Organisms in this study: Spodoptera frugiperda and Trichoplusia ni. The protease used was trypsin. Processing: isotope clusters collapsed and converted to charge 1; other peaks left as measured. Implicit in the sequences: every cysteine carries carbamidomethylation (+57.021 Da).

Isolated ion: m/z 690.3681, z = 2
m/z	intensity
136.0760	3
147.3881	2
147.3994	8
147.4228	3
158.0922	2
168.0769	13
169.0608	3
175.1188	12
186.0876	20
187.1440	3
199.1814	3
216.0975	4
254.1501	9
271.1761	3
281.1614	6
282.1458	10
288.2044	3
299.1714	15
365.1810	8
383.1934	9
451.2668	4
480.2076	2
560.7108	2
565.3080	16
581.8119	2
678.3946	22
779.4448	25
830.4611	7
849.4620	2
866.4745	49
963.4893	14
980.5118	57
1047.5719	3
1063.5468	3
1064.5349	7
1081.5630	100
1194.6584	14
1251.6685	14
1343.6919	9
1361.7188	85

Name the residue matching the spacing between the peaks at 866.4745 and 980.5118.
The observed gap, 114.0373, agrees with the residue mass of asparagine (N), 114.0429.

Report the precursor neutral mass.
Using (m/z − 1.00728) × 2, the mass is 1378.722 Da.

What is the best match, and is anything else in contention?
{"QGITNSTLNYLR": "99%"}

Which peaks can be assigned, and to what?
y1: 175.1188
y2: 288.2044
y3: 451.2668
y4: 565.3080
y5: 678.3946
y6: 779.4448
y7: 866.4745
y8: 980.5118
y9: 1081.5630
y10: 1194.6584
y11: 1251.6685
b2: 186.0876
b3: 299.1714
y8-NH3: 963.4893
y9-H2O: 1063.5468
y9-NH3: 1064.5349
b2-H2O: 168.0769
b2-NH3: 169.0608
b3-H2O: 281.1614
b3-NH3: 282.1458
b4-NH3: 383.1934
a2: 158.0922
a3: 271.1761
TN internal: 216.0975
imm Y: 136.0760

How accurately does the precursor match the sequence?
Against the calculated m/z of 690.3675, the error is +0.8 ppm.

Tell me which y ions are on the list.
y1, y2, y3, y4, y5, y6, y7, y8, y9, y10 and y11.

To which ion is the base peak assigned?
The peak at m/z 1081.5630 is the ion y9, which here means the last 9 residues (TNSTLNYLR), charge 1+.